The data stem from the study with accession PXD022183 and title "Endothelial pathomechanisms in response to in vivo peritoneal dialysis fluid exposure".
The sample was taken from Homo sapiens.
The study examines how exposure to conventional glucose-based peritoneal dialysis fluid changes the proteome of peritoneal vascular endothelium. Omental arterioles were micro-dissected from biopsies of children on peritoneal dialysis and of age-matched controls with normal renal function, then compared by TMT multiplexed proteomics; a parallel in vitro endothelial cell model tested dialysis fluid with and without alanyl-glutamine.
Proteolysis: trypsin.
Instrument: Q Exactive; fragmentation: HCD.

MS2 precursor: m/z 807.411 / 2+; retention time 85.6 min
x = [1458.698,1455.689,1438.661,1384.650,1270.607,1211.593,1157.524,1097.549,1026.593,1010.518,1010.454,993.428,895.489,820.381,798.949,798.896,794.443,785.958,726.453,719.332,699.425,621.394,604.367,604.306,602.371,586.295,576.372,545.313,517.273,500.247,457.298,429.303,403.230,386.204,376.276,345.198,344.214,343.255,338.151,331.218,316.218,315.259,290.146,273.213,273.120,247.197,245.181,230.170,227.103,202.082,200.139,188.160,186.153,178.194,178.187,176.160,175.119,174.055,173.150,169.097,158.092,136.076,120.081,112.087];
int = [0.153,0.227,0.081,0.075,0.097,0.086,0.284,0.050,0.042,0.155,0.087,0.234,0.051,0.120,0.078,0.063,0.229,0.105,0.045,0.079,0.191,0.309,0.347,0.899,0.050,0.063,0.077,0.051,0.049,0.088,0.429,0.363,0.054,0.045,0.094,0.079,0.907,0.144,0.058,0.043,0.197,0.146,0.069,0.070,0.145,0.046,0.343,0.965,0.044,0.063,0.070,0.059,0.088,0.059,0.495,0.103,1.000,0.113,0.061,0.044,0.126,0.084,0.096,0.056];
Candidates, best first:
#1 (tmt)-NIFW(kyn)TDSNLDR (90%)
Modified residues: a TMT 6/10/11-plex tag on the N-terminus and oxidation to kynurenine on W4
Calculated mass: 1612.8048 Da
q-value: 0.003
From protein: Nidogen-1 (NID1, P14543)
Neutral mass: 1612.807 Da
Order taken from the database: none
Ion assignments: imm(R-NH3) (112.09), imm(F) (120.08), y1-NH3 (158.09), y1 (175.12), int. SN (202.08), intact tag (230.17), y2-NH3 (273.12), y2 (290.15), a1 (316.22), int. FW(kyn) (338.15), b1 (344.21), y3-NH3 (386.20), y3 (403.23), a2 (429.30), b2 (457.30), y4-NH3 (500.25), y4 (517.27), a3 (576.37), y5-H2O (586.30), y5 (604.31), b3 (604.37), y6 (719.33), b4 (794.44), precursor-NH3(2+) (798.90), y7 (820.38), b5 (895.49), y8-NH3 (993.43), y8 (1010.45), b6 (1010.52), b7 (1097.55), y9 (1157.52), b8 (1211.59), y10 (1270.61)